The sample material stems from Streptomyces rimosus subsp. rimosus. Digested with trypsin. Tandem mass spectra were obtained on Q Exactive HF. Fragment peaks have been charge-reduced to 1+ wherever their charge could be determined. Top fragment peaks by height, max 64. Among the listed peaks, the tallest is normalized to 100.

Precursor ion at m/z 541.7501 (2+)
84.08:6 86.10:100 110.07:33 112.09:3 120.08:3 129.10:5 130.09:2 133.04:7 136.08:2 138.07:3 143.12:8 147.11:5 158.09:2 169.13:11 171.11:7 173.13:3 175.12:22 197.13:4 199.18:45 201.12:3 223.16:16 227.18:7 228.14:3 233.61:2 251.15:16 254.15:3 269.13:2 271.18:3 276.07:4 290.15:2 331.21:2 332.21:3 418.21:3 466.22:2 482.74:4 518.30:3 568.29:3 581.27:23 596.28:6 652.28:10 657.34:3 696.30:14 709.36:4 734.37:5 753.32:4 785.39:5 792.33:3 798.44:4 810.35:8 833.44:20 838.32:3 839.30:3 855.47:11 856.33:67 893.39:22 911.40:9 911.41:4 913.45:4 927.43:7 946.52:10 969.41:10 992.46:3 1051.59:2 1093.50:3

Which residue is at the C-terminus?
R, arginine.

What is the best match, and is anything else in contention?
IIC(+57.02)DYQDR - near certain, 99%

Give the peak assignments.
175.12 -> y1; 290.15 -> y2; 418.21 -> y3; 581.27 -> y4; 696.30 -> y5; 856.33 -> y6; 969.41 -> y7; 227.18 -> b2; 158.09 -> y1-NH3; 838.32 -> y6-H2O; 839.30 -> y6-NH3; 199.18 -> a2; 276.07 -> internal-C(+57.02)D; 86.10 -> immonium L/I; 112.09 -> immonium R-NH3; 133.04 -> immonium C(cam); 136.08 -> immonium Y

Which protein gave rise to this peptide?
Lipoprotein (SRIMR7_24840, A0ABY3Z5Y1), residues 92 to 99.

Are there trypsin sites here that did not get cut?
No missed cleavages.

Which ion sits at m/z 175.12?
The ion at m/z 175.12 is y1, corresponding to the last residue (R), charge 1+.